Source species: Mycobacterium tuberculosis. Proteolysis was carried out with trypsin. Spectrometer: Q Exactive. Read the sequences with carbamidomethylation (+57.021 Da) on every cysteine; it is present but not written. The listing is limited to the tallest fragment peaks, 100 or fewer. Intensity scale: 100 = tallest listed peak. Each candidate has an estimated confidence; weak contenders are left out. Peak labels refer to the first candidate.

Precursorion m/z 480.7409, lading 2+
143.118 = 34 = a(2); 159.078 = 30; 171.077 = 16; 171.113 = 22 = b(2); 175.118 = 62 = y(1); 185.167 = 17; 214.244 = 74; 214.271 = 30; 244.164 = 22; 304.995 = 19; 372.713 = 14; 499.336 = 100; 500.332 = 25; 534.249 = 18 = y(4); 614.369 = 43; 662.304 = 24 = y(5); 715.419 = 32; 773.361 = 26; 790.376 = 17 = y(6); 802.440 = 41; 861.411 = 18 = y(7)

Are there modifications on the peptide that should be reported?
The answer is no.

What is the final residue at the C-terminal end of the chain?
R, that is, arginine.

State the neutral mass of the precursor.
In daltons, 959.467, from (m/z − 1.00728) × 2.

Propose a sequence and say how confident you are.
VAQQETER
Est. probability: 99%

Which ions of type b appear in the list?
b2.